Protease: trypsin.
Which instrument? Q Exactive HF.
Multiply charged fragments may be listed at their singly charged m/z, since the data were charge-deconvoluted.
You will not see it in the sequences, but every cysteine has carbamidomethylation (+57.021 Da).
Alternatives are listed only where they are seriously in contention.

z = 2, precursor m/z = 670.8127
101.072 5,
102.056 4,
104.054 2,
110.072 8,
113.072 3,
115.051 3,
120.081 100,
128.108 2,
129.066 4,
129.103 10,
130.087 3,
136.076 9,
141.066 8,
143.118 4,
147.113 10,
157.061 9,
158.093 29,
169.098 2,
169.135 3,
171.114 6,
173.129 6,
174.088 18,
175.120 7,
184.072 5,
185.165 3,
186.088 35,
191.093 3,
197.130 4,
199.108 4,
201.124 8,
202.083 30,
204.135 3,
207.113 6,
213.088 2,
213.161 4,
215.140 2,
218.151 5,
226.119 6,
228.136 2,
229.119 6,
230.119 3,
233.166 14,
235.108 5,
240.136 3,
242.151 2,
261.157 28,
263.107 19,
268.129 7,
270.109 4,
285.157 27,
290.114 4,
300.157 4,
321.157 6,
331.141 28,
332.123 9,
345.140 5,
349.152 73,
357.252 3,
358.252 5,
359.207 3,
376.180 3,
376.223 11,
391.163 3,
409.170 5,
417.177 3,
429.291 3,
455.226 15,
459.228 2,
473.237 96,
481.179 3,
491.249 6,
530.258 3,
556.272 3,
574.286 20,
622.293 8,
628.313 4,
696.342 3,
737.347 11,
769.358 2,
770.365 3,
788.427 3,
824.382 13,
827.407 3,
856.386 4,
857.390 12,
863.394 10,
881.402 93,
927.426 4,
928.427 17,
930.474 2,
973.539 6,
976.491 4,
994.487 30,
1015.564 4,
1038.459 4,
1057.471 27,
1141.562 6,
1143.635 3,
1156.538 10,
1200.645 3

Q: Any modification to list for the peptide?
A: No modification to report.

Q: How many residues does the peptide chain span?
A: 13 amino acid residues.

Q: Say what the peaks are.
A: y1 +K (147.113), y2 +A (218.151), y4 +SA (376.223), y5 +D (491.249), y6 +M (622.293), y7 +F (769.358), y8 +S (856.386), y9 +A (927.426), b2 +NA (186.088), b3 +V (285.157), y1-H2O (129.103), y1-NH3 (130.087), y2-NH3 (201.124), y5-H2O (473.237), y7-H2O²⁺ (376.180), y10-H2O (1038.459), b3-NH3 (268.129), a2 (158.093), int AVE (300.157), int DSAA (345.140), int SFMD (481.179), imm(E) (102.056), imm(M) (104.054), imm(F) (120.081)

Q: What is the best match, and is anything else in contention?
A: NAVEASFMDSAAK
Est. probability: 99%
Other candidates: none found